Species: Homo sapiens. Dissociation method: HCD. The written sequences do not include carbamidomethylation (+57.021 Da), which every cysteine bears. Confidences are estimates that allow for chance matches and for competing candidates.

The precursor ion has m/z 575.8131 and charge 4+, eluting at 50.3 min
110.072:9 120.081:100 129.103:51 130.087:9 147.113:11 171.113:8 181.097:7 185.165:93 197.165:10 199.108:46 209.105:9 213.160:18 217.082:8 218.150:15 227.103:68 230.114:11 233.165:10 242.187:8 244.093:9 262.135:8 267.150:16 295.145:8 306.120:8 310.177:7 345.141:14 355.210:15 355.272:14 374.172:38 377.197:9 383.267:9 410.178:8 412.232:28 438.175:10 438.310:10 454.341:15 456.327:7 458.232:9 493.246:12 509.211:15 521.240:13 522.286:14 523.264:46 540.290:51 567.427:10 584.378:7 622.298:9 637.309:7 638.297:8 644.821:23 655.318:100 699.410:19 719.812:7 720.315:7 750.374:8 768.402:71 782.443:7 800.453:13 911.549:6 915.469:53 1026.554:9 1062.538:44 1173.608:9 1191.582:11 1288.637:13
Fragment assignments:
m/z 110.072: immonium H
m/z 120.081: immonium F
m/z 129.103: y1-H2O
m/z 130.087: y1-NH3
m/z 147.113: y1
m/z 171.113: TP-CO internal
m/z 181.097: TP-H2O internal
m/z 185.165: a2
m/z 199.108: TP internal
m/z 209.105: HA internal
m/z 213.160: b2
m/z 217.082: DT internal
m/z 218.150: y2
m/z 227.103: PE internal
m/z 230.114: TQ internal
m/z 242.187: KI internal
m/z 244.093: QD internal
m/z 262.135: y5-NH3²⁺
m/z 267.150: FF-CO internal
m/z 295.145: FF internal
m/z 345.141: TQD internal
m/z 355.210: y3
m/z 355.272: KIL internal
m/z 374.172: PEF internal
m/z 412.232: y4
m/z 438.175: DQGH internal
m/z 454.341: b4
m/z 521.240: PEFF internal
m/z 523.264: y5-NH3
m/z 540.290: y5
m/z 567.427: b5
m/z 637.309: y6-H2O
m/z 638.297: y6-NH3
m/z 644.821: y11²⁺
m/z 655.318: y6
m/z 768.402: y7
m/z 915.469: y8
m/z 1062.538: y9
m/z 1191.582: y10
m/z 1288.637: y11
Possible identities: {"IVKILTQDTPEFFIDQGHAK": 0.99}
Formula: C106H166N26O31
Calculated monoisotopic mass: 2299.2212 Da
Mass error: +0.9 ppm
Stretches of unproven order: I1-V2, K3-I4, T6-T9